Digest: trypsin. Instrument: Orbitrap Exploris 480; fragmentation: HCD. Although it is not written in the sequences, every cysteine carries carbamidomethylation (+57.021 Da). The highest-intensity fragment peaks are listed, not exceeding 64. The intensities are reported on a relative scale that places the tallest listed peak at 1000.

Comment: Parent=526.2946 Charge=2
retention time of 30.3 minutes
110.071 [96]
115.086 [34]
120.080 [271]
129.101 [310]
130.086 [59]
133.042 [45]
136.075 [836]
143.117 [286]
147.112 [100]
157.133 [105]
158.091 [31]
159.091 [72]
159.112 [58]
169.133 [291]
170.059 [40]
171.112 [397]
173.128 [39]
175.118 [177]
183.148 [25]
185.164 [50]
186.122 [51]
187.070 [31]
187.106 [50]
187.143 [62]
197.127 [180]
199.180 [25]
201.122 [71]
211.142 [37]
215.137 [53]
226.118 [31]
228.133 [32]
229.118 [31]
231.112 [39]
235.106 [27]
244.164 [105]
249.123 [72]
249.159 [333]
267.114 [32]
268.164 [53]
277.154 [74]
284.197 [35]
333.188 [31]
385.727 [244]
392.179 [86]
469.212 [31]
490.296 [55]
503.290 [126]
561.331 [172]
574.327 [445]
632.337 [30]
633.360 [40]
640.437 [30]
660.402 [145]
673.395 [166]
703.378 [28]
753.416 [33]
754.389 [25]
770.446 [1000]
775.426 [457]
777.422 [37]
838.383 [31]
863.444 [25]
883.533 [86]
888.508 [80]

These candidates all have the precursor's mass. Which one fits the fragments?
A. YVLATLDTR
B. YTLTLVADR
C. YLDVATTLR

Choice C, YLDVATTLR.

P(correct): 99%
Peak labels:
136.08,Imm-Y
775.43,y7
249.16,a2
175.12,y1
561.33,y5
660.40,y6
392.18,b3
888.51,y8
277.15,b2
490.30,y4
158.09,y1-NH3